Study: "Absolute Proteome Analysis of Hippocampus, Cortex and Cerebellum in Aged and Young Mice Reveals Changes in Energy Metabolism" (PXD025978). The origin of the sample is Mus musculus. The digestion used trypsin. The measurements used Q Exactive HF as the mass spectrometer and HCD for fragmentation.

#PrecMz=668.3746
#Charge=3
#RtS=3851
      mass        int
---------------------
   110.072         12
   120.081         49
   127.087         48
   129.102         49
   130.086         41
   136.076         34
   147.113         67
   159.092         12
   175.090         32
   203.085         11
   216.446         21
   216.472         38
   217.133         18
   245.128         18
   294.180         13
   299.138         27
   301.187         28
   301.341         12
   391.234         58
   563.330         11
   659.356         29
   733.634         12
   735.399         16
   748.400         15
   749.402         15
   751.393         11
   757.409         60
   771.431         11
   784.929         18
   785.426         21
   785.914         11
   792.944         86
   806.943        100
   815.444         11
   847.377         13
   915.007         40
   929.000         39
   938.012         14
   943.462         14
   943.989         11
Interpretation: VSEVRPPYRNTITVPFK (90%)
Molecular formula: C92H147N25O25; Calculated mass: 2002.1000 Da; Intensity explained: 50%; Cleavages seen: 5 of 16; Organism: Mus musculus; Order not shown by the fragments: V1-E3, V4-T13
Explained peaks:
806.943 b14^2+
147.113 y1
757.409 b13^2+
391.234 y3
129.102 y1-H2O
120.081 immonium F
130.086 y1-NH3
929.000 b16^2+
136.076 immonium Y
217.133 int PF-CO
245.128 int PF
748.400 b7-NH3
294.180 y2
563.330 y14^3+